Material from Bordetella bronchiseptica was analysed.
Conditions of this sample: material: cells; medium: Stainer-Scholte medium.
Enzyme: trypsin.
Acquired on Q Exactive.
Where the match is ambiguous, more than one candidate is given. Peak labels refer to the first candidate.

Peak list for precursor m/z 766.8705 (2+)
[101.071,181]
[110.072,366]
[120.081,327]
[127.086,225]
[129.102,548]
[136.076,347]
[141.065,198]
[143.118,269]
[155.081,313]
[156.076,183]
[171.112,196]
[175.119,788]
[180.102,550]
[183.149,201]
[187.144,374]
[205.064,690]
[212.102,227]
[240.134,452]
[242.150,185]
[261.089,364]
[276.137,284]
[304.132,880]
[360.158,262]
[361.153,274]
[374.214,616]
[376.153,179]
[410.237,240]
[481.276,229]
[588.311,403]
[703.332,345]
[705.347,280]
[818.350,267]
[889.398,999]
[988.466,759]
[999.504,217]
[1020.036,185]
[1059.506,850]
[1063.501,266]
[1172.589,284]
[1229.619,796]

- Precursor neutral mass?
  Using (m/z − 1.00728) × 2, the mass is 1531.726 Da.

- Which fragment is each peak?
  175.119 (y1 +R) | 374.214 (y3 +QA) | 588.311 (y5 +VD) | 703.332 (y6 +D) | 889.398 (y8 +AD) | 988.466 (y9 +V) | 1059.506 (y10 +A) | 1172.589 (y11 +L) | 1229.619 (y12 +G) | 205.064 (b2 +M(+15.99)G) | 304.132 (b3 +V) | 361.153 (b4 +G) | 141.065 (b2-64) | 240.134 (b3-64) | 410.237 (b5-64) | 481.276 (b6-64) | 276.137 (a3) | 143.118 (internal-GL-28) | 171.112 (internal-GL) | 242.150 (internal-GLA) | 101.071 (imm(Q))

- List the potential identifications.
  M(+15.99)GVGLAVADDVDQAR
ID confidence: 0.99

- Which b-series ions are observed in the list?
  b2, b3 and b4.

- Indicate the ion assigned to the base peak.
  Peak at m/z 889.398, assigned y8: the last 8 residues (ADDVDQAR), charge 1+.

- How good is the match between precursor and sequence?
  Calculated m/z 766.8723 implies an error of -2.4 ppm.